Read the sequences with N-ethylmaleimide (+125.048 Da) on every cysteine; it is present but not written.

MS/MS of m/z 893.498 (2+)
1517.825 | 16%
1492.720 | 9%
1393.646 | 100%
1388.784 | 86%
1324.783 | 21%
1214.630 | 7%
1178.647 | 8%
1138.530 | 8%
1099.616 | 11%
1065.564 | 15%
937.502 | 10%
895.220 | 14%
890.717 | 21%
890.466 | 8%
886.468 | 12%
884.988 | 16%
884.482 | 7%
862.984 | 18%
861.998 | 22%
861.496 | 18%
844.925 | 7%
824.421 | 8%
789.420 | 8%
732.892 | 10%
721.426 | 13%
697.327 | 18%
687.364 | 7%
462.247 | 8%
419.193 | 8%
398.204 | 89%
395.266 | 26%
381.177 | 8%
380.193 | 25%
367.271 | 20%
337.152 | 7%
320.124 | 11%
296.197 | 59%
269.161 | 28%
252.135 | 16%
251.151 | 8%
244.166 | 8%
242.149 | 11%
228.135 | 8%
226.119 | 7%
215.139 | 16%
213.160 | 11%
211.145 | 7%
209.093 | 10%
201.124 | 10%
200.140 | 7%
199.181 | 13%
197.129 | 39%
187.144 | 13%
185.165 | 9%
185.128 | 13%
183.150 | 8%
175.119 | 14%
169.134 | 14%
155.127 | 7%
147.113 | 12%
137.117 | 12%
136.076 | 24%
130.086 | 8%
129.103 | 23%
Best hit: (+26)-NKEPLIQIAM(ox)TTLGSK (40%)
Observed mass: 1784.981 Da
Interpreted peaks: 398.204 b3 | 1388.784 y13 | 269.161 b2 | 380.193 b3-H2O | 129.103 y1-H2O | 861.998 precursor-CH4SO^2 13C | 1324.783 y13-CH4SO | 861.496 precursor-CH4SO^2 | 1517.825 y14 | 252.135 b2-NH3 | 884.988 precursor-NH3^2 | 1065.564 y10 | 721.426 b6 | 147.113 y1 | 937.502 y9 | 381.177 b3-NH3 | 824.421 y8 | 251.151 b2-H2O | 1178.647 y11 | 130.086 y1-NH3 | 884.482 precursor-H2O^2

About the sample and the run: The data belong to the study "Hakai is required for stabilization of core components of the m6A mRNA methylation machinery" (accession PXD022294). The sample was taken from Drosophila melanogaster. The sample: strain: S2R+; material: cells; silac mix: Hakai knockdown (heavy) vs lacZ control knockdown (light), forward. Proteins were digested with trypsin. Fragmentation was carried out by HCD, with Q Exactive Plus as the instrument.